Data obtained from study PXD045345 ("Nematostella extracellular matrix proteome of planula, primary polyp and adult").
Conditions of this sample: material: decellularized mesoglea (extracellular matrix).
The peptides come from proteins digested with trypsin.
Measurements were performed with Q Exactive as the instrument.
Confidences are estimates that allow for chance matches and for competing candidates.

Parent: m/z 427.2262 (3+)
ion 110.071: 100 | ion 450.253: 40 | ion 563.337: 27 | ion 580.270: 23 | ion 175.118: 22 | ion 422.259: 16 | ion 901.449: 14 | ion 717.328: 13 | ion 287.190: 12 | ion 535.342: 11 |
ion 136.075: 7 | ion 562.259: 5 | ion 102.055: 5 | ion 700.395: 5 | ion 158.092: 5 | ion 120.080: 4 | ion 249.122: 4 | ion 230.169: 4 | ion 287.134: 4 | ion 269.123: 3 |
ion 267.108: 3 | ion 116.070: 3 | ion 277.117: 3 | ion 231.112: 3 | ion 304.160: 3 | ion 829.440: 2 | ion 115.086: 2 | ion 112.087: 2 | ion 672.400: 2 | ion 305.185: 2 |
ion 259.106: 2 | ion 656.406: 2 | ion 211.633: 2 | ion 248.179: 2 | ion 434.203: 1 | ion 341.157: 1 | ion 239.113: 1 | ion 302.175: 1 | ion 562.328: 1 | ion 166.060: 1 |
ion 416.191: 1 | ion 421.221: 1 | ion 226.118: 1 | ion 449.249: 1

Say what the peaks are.
- y1, 175.12
- y2, 304.16
- y3^2+, 226.12
- y4, 580.27
- y5, 717.33
- b1, 287.19
- b2, 450.25
- b3, 563.34
- b4, 700.40
- b5, 829.44
- y1-NH3, 158.09
- y2-NH3, 287.13
- y3-NH3, 434.20
- y4-H2O, 562.26
- a2, 422.26
- a3, 535.34
- a4, 672.40
- precursor-H2O^3+, 421.22
- int. HE-CO, 239.11
- int. EF-CO, 249.12
- int. EF-H2O, 259.11
- int. HE, 267.11
- int. EF, 277.12
- Imm-E, 102.06
- Imm-H, 110.07
- Imm-R-NH3, 112.09
- Imm-F, 120.08
- Imm-Y, 136.08
- cleaved tag, 230.17

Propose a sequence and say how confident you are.
- (+229.16)-GYLHEFER	confident, 99%

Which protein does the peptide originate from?
Guanine nucleotide exchange factor DBS (NEMVEDRAFT_v1g10632, A7SVF8), residues 509 to 516.

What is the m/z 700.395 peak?
The identity of the m/z 700.395 peak is b4: the first 4 residues (GYLH), charge 1+.

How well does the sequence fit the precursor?
A theoretical m/z of 427.2259 puts the error at +0.6 ppm.

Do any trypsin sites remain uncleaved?
Count: 0.